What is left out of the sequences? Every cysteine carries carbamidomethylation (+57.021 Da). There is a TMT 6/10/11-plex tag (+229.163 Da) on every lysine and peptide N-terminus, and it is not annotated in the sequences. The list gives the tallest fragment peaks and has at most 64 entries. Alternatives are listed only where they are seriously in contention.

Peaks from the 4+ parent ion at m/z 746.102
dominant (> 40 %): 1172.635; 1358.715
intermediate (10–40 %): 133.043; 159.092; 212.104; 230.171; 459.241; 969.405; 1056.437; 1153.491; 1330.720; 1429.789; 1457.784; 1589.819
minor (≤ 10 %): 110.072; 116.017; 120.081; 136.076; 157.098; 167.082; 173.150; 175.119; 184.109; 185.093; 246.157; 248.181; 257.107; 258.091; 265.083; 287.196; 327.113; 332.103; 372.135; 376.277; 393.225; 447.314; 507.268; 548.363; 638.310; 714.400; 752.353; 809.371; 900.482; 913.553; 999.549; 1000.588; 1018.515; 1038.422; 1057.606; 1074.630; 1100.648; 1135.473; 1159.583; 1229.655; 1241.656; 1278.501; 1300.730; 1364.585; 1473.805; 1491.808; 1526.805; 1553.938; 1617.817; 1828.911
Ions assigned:
y_1	175.119
y_2	246.157
y_3	393.225
y_4	507.268
y_5	638.310
y_6	752.353
y_7	809.371
y_8	969.405
y_9	1056.437
y_10	1153.491
y_12	1364.585
b_1	287.196
b_3	459.241
b_5	913.553
b_6	1000.588
b_7	1057.606
b_8	1172.635
b_9	1358.715
b_10	1457.784
b_11	1617.817
b_13	1828.911
y_9-H2O	1038.422
y_10-H2O	1135.473
a_9	1330.720
a_10	1429.789
a_11	1589.819
internal PS-CO	157.098
internal PS-H2O	167.082
internal PN-CO	184.109
internal PS	185.093
internal PN	212.104
internal CP	258.091
internal CGN	332.103
internal CPN	372.135
internal PKSGD	714.400
internal PKSGDW	900.482
F immonium	120.081
C(cam) immonium	133.043
W immonium	159.092
intact tag	230.171
Candidate sequences:
- GGDPKSGDWVCPNPSCGNMNFAR | 99%
Modified residues: only the fixed ones | Molecular formula: C120[13C]8H195N35[15N]2O39S3 | Monoisotopic mass: 2980.3784 Da | From protein: TATA-binding protein-associated factor 2N (TAF15, Q92804) | Neutral mass: 2980.379 Da | Residues the ladder does not order: G2-D3, P4-K5, P12-N13

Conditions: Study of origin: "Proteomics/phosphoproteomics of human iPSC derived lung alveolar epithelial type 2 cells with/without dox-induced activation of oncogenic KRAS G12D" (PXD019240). organism=Homo sapiens. Conditions of this sample: strain: iPSC line with NKX2-1 GFP and SFTPC tdTomato reporters; material: iPSC-derived alveolar epithelial type 2 cells; genotype: doxycycline-inducible KRAS G12D in AAVS1; extract: whole proteome; tmt mix: doxycycline vs vehicle. Protease for the digest: trypsin. Run on Q Exactive HF-X. Where isotope peaks gave a fragment's charge, it was converted to its singly charged m/z.